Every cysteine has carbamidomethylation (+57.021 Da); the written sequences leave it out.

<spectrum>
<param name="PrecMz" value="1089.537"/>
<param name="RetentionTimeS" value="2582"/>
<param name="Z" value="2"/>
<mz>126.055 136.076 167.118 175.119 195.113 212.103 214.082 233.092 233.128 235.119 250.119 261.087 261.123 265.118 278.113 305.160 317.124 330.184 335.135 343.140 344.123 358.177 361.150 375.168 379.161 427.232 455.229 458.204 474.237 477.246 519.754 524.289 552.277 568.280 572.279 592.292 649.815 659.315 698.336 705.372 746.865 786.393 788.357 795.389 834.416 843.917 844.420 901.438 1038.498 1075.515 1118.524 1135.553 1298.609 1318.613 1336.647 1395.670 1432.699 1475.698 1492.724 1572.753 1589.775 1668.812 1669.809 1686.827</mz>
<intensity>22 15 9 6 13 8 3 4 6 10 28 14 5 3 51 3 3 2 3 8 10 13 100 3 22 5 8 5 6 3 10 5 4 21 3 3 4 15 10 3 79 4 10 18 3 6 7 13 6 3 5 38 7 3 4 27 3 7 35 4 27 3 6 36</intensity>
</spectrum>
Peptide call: NYTLPPPPYPHLESSYFR, 99%
PTMs: none; Monoisotopic mass: 2177.0582 Da; Bonds covered: 14 of 17; Order not shown by the fragments: N1-Y2, S15-F17
Explained peaks: 361.150 b3-H2O | 746.865 y12^2+ | 278.113 b2 | 1135.553 y9 | 1686.827 y14 | 1492.724 y12 | 250.119 a2 | 1395.670 y11 | 1589.775 y13 | 379.161 b3 | 568.280 y9^2+ | 795.389 y13^2+ | 136.076 Imm-Y | 659.315 y5 | 261.087 b2-NH3 | 901.438 y7 | 358.177 internal-PPY | 195.113 internal-PP | 235.119 internal-PH | 698.336 y11^2+ | 788.357 y6 | 167.118 internal-PP-CO | 455.229 internal-PPPY | 1298.609 y10 | 844.420 y14^2+ 13C | 1475.698 y12-NH3 | 1669.809 y14-NH3 | 175.119 y1 | 843.917 y14^2+ | 1038.498 y8 | 233.128 internal-PY-CO | 474.237 b4-H2O | 261.123 internal-PY | 1118.524 y9-NH3 | 649.815 y10^2+ | 786.393 y13-H2O^2+ | 1572.753 y13-NH3 | 265.118 internal-YT | 572.279 y4 | 477.246 internal-PHLE | 305.160 y2-NH3 | 705.372 internal-PPYPHL | 592.292 internal-PPYPH | 1668.812 y14-H2O

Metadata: Fragmentation type: HCD. Material: synthetic peptides.